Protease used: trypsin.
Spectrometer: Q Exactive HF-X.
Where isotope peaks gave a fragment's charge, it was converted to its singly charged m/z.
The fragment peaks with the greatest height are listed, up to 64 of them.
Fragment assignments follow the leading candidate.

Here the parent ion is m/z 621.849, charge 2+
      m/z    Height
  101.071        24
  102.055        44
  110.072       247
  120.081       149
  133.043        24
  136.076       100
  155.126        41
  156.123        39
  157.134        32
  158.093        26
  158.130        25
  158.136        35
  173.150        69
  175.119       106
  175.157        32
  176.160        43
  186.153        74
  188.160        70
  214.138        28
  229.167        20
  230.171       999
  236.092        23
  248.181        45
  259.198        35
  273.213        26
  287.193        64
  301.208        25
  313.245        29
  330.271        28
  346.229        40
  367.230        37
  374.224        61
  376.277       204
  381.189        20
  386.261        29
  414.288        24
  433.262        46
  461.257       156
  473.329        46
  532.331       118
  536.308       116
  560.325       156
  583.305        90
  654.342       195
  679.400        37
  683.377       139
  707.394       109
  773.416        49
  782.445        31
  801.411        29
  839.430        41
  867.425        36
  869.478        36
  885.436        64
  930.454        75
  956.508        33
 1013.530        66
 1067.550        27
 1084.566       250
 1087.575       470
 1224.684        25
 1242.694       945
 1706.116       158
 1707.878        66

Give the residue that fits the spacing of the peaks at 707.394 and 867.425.
gap=160.031; residue=cysteine (C) with carbamidomethylation; residue mass=160.031

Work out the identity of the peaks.
y1+ +K(tmt) at 376.277; y2+ +C(cam) at 536.308; y3+ +F at 683.377; y4+ +V at 782.445; y5+ +S at 869.478; y6+ +S at 956.508; b1+ +(tmt)-G at 287.193; b2+ +S at 374.224; b3+ +S at 461.257; b4+ +V at 560.325; b5+ +F at 707.394; b6+ +C(cam) at 867.425; a1+ at 259.198; a2+ at 346.229; a3+ at 433.262; a4+ at 532.331; a5+ at 679.400; a6+ at 839.430; p+ at 1242.694; imm F at 120.081; imm C(cam) at 133.043; intact tag at 230.171

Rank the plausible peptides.
- (tmt)-GSSVFC(cam)K(tmt)	99%

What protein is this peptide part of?
5-aminolevulinate synthase, non-specific, mitochondrial (ALAS1, P13196), residues 119 to 125.

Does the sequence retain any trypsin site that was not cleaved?
It has none.